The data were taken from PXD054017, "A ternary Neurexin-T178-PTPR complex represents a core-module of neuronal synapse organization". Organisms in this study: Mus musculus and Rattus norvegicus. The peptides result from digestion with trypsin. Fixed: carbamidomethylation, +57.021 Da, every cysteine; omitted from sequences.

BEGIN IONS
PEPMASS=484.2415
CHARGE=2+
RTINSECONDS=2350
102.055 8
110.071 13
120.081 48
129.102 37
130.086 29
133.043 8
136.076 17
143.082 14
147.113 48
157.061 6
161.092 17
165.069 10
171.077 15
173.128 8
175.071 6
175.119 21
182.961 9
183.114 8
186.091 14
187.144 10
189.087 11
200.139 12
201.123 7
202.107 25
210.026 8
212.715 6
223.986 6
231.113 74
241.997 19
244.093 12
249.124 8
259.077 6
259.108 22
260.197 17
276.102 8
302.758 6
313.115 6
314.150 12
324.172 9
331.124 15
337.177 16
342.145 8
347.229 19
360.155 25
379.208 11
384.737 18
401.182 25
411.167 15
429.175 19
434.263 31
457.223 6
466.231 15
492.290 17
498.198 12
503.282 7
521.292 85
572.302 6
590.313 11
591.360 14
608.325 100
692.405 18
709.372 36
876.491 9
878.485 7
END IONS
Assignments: 120.081 -> Imm-F, 129.102 -> y1-H2O, 130.086 -> y1-NH3, 147.113 -> y1, 157.061 -> internal SS-H2O, 161.092 -> internal TS-CO, 171.077 -> internal TS-H2O, 173.128 -> internal SI-CO, 175.071 -> internal SS, 183.114 -> internal SI-H2O, 189.087 -> internal TS, 201.123 -> internal SI, 231.113 -> a2, 249.124 -> internal FT, 259.108 -> b2, 260.197 -> y2, 342.145 -> b3-H2O, 347.229 -> y3, 360.155 -> b3, 429.175 -> b4-H2O, 434.263 -> y4, 503.282 -> y5-H2O, 521.292 -> y5, 590.313 -> y6-H2O, 608.325 -> y6, 709.372 -> y7
Best hit: [-17.0265]-QFTSSSSIK (prob. 0.99)
Elemental formula: C42H66N10O16
Theoretical neutral mass: 966.4658 Da
Mass error: +2.7 ppm
Matched intensity: 60%
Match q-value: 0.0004
Observed mass: 966.468 Da
Order taken from the database: Q1-F2